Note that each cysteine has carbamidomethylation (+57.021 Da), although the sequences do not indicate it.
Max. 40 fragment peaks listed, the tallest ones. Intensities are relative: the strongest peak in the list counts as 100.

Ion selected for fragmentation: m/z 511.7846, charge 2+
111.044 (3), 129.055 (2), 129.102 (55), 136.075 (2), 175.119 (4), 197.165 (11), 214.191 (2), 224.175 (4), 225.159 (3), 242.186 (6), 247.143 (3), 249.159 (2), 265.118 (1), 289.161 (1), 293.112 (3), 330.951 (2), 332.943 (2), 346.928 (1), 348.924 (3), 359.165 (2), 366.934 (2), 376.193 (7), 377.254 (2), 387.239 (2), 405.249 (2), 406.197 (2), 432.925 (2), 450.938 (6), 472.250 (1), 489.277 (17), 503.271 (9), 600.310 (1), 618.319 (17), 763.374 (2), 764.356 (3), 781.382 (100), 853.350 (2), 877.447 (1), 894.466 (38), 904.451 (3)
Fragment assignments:
175.119	y1 +R
289.161	y2 +N
376.193	y3 +S
489.277	y4 +I
618.319	y5 +E
781.382	y6 +Y
894.466	y7 +I
242.186	b2 +KI
405.249	b3 +Y
359.165	y3-NH3
472.250	y4-NH3
600.310	y5-H2O
763.374	y6-H2O
764.356	y6-NH3
877.447	y7-NH3
224.175	b2-H2O
225.159	b2-NH3
387.239	b3-H2O
214.191	a2
377.254	a3
503.271	precursor-NH3^2
265.118	int. YE-CO
293.112	int. YE
406.197	int. IYE
136.075	imm. Y
Peptide call: KIYEISNR
How sure: very strong, 99%
PTMs: none
Molecular formula: C45H75N13O14
Calculated monoisotopic mass: 1021.5556 Da
Precursor error: -1.0 ppm
Bonds covered: 7 of 7
Taxon: Homo sapiens
Order not shown by the fragments: none

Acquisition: The sample material stems from Homo sapiens. The data were collected using HCD fragmentation.